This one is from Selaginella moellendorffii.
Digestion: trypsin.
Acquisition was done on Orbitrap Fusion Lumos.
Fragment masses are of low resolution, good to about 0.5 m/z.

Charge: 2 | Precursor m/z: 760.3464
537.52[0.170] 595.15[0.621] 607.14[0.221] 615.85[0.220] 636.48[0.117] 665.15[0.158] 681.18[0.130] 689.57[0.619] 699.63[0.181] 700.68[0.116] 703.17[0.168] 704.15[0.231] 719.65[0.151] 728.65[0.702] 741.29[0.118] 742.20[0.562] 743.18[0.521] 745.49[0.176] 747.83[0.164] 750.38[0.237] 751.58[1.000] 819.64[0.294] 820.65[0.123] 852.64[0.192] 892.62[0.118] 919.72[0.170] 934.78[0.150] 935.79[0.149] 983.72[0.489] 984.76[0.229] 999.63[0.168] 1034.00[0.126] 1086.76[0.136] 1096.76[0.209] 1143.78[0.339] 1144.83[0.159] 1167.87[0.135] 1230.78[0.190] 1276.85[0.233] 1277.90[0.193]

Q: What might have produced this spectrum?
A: AAFSGSM[Oxidation]TDNSLFR
Confidence: near certain, 99%
Other contenders: nothing close

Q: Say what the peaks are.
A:
mz,ion
636.48,y5
689.57,y12++
852.64,y7
999.63,y8
1086.76,y9
1143.78,y10
1144.83,y10 iso1
1230.78,y11

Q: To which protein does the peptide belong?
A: CpSecY (SELMODRAFT_187415, D8TCM7), residues 125 to 138 (shared; other genes: 1).

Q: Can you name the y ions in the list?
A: y5, y7, y8, y9, y10, y11 and y12.

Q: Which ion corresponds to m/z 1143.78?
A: The signal at m/z 1143.78 corresponds to y10, namely the last 10 residues (GSMTDNSLFR), charge 1+.

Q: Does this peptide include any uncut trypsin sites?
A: No.